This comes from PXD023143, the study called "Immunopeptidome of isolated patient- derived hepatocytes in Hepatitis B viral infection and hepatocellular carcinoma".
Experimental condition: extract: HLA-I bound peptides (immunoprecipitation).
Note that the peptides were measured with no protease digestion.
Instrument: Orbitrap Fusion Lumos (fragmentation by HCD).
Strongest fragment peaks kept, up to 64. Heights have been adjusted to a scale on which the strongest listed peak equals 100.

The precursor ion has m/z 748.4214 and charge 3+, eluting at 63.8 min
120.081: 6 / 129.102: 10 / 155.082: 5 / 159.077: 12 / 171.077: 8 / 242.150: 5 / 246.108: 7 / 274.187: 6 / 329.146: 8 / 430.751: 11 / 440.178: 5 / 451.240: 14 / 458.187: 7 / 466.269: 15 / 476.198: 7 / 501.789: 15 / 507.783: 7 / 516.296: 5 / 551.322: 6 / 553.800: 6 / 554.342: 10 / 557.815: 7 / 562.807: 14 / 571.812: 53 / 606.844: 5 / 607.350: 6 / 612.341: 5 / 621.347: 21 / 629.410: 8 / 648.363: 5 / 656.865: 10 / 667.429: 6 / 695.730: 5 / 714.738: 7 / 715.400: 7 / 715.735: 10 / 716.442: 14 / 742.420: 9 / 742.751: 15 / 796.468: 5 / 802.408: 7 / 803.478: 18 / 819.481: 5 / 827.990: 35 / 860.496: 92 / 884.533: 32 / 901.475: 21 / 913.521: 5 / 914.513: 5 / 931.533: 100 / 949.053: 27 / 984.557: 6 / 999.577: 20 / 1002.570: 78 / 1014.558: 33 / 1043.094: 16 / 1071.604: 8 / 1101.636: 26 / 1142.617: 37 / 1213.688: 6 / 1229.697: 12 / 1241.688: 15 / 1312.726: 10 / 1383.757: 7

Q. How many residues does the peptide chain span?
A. It has 22 residues.

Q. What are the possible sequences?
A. TGSTEIGRVIQVAAGSSNLKRV (99%)

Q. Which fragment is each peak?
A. 274.187: y2 | 629.410: y5 | 716.442: y6 | 803.478: y7 | 860.496: y8 | 430.751: y8++ | 931.533: y9 | 466.269: y9++ | 1002.570: y10 | 501.789: y10++ | 1101.636: y11 | 551.322: y11++ | 1229.697: y12 | 827.990: y16++ | 884.533: y17++ | 949.053: y18++ | 999.577: y19++ | 1043.094: y20++ | 695.730: y20+++ | 1071.604: y21++ | 714.738: y21+++ | 159.077: b2 | 246.108: b3 | 476.198: b5 | 802.408: b8 | 901.475: b9 | 451.240: b9++ | 1014.558: b10 | 507.783: b10++ | 1142.617: b11 | 571.812: b11++ | 1241.688: b12 | 621.347: b12++ | 1312.726: b13 | 656.865: b13++ | 1383.757: b14 | 913.521: y9-H2O | 914.513: y9-NH3 | 984.557: y10-H2O | 606.844: y12-NH3++ | 819.481: y16-NH3++ | 329.146: b4-H2O | 458.187: b5-H2O | 562.807: b11-H2O++ | 612.341: b12-H2O++ | 1213.688: a12 | 742.420: prec-H2O+++ | 742.751: prec-NH3+++ | 242.150: int. IQ | 607.350: y12-NH3++ M+1